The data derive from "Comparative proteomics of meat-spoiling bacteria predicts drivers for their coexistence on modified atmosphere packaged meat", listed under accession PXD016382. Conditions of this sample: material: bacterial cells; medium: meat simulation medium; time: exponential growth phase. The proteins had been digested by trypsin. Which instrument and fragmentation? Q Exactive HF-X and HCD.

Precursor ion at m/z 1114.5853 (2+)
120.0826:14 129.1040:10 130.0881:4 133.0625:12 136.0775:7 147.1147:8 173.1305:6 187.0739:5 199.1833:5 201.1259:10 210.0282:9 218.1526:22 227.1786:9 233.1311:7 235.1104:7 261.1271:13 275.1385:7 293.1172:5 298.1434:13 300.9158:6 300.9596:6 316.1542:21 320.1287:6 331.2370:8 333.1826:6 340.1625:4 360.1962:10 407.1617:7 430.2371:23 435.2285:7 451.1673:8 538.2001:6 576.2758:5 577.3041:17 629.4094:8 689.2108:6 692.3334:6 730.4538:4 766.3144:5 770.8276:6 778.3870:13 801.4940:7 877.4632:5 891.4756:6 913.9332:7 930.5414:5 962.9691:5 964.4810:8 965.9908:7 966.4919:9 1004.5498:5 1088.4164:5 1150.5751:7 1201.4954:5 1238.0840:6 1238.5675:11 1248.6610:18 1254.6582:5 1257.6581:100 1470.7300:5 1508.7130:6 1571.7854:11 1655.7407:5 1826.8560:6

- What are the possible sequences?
  LLAPYVTDTSYLLGQLM[Oxidation]ADK
Match confidence: strong
Next best: none

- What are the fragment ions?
  * 147.1147 = y1
* 333.1826 = y3
* 778.3870 = y7
* 891.4756 = y8
* 1004.5498 = y9
* 1254.6582 = y11
* 1470.7300 = y13
* 1571.7854 = y14
* 965.9908 = y17 2+
* 227.1786 = b2
* 129.1040 = y1-H2O
* 130.0881 = y1-NH3
* 316.1542 = y3-NH3
* 576.2758 = y5-NH3
* 199.1833 = a2
* 360.1962 = int(PYV)
* 136.0775 = Imm-Y
* 966.4919 = y17 2+ isotope
Further peaks fit a co-eluting peptide: ISDFGMDVYEEEVGLFNEDWSGKDFPDAK, 3+, precursor 1113.84. Ions: b2 201.1259, y2 218.1526, y4 430.2371, y5 577.3041, y6 692.3334, b7 766.3144, y9 964.4810, y10 1150.5751